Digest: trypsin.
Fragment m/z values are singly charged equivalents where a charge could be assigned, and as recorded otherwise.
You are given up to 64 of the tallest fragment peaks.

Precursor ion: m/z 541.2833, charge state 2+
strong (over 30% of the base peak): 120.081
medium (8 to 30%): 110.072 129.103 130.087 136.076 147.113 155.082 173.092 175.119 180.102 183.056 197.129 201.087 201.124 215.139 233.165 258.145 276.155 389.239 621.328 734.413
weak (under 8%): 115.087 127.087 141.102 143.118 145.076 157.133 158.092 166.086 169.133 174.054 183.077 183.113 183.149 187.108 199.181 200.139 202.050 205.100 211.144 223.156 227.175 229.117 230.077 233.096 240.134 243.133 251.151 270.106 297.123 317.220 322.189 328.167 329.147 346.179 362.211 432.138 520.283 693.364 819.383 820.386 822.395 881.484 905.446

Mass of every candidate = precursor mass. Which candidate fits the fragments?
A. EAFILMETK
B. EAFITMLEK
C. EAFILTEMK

Answer B: EAFITMLEK.

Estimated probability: 99%
Identified fragments: y1 147.113, y2 276.155, y3 389.239, y4 520.283, y5 621.328, y6 734.413, y7 881.484, b2 201.087, y1-H2O 129.103, y1-NH3 130.087, y2-H2O 258.145, b2-H2O 183.077, a2 173.092, internal-IT-H2O 197.129, internal-TM-CO 205.100, internal-IT 215.139, internal-TM 233.096, internal-LE 243.133, internal-ITM-H2O 328.167, internal-ITM 346.179, internal-FIT 362.211, Imm-F 120.081